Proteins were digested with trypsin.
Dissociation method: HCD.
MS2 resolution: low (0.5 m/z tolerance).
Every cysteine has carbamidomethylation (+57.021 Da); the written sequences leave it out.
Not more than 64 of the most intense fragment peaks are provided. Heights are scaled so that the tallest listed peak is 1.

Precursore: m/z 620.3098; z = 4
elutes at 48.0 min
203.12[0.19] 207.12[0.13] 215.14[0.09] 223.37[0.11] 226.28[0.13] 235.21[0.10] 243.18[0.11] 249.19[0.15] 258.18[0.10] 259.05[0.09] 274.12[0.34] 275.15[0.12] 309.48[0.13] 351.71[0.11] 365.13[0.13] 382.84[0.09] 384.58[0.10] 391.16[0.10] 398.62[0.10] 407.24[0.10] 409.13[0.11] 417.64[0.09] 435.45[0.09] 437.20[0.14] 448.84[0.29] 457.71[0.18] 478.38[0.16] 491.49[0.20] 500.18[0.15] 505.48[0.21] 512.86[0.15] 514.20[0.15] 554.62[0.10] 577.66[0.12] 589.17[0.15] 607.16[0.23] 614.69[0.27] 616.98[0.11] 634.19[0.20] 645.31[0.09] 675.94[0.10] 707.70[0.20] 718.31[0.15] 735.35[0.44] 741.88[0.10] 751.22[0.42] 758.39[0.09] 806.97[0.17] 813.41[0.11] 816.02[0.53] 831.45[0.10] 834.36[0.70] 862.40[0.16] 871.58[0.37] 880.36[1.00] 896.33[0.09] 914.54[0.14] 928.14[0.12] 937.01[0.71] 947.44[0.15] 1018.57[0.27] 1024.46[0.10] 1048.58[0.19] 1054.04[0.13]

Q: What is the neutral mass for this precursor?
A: 2477.210 Da; that is (m/z − 1.00728) times 4.

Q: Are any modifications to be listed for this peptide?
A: None to report.

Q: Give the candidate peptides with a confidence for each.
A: GLSDAYIEESFLEHELANANKK [0.99]

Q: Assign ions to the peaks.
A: 645.31 (y6); 758.39 (y7); 1024.46 (y9); 634.19 (y11^2); 707.70 (y12^2); 751.22 (y13^2); 880.36 (y15^2); 258.18 (b3); 589.17 (b6-H2O); 831.45 (b8-H2O); 607.16 (b6 or b11^2)

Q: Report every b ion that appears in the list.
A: b3.

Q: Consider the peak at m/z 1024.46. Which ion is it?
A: At m/z 1024.46 the ion is y9, which denotes the last 9 residues (HELANANKK), charge 1+.

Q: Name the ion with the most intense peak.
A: m/z 880.36 represents y15^2, namely the last 15 residues (EESFLEHELANANKK), charge 2+.

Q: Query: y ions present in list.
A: y6, y7, y9, y11, y12, y13 and y15.